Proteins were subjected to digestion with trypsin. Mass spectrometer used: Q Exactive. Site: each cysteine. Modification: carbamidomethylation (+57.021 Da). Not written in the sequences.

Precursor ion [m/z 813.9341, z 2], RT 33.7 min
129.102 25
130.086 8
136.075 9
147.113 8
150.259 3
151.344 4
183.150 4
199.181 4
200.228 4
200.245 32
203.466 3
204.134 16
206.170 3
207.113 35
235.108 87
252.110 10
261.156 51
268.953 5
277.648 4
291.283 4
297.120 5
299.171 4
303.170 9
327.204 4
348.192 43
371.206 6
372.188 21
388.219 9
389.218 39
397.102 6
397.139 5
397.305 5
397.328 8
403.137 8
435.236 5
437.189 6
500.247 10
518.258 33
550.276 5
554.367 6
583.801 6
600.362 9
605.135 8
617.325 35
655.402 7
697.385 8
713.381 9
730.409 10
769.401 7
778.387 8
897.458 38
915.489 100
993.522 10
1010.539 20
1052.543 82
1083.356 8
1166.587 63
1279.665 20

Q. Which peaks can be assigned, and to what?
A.
- 129.10: y1-H2O
- 130.09: y1-NH3
- 136.08: imm(Y)
- 147.11: y1
- 204.13: y2
- 207.11: a2
- 235.11: b2
- 252.11: internal NH
- 261.16: y3
- 299.17: internal GQI
- 348.19: b3
- 371.21: y4-H2O
- 372.19: y4-NH3
- 389.22: y4
- 437.19: internal NHGQ
- 500.25: y5-H2O
- 518.26: y5
- 583.80: y11(2+)
- 617.33: y6
- 713.38: y7-NH3
- 730.41: y7
- 769.40: b7
- 897.46: b8
- 915.49: y9
- 993.52: b9-NH3
- 1010.54: b9
- 1052.54: y10
- 1166.59: y11
- 1279.67: y12

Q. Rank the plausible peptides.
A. AYIINHGQIVEQGGK [almost certain]